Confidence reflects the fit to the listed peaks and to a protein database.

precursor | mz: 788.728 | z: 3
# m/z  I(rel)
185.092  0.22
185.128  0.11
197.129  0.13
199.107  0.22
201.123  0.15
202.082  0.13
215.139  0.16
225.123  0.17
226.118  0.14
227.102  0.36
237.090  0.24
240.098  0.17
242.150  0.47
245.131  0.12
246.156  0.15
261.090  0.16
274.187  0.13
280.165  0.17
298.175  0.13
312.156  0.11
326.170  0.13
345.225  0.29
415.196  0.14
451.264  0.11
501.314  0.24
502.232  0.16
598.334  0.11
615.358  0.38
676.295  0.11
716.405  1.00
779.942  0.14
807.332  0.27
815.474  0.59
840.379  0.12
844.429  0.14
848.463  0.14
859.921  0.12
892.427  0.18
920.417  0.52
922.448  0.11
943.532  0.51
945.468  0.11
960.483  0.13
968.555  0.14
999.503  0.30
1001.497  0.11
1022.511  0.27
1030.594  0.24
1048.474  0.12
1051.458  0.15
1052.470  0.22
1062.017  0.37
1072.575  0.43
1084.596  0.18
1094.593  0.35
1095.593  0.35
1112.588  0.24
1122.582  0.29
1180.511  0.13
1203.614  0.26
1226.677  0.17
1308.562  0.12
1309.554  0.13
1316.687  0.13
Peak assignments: y2 +VR 274.187; y3 +A 345.225; y5 +GV 501.314; y6 +N 615.358; y7 +T 716.405; y8 +V 815.474; y9 +Q 943.532; y10 +E 1072.575; y11 +M 1203.614; y12 +L 1316.687; y20++ 1062.017; b2 +IQ 242.150; b10 1048.474; y6-NH3 598.334; b2-NH3 225.123; int. PPGY 415.196; int. LMEQ 502.232
Candidate peptides:
#1 IQPPGYSSSMLMEQVTNGVAVR, 0.99
Modified residues: none
Chemical formula: C101H166N28O33S2
Calculated monoisotopic mass: 2363.1614 Da
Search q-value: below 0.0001
Order taken from the database: I1-Q2, P3-M10, G18-V19, V21-R22

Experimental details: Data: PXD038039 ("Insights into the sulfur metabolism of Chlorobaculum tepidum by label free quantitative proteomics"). Species: Chlorobaculum tepidum TLS. The sample: material: whole cell lysate; time: 20 hours post incubation. The protein sample was treated with trypsin for digestion. Fragmentation method: HCD.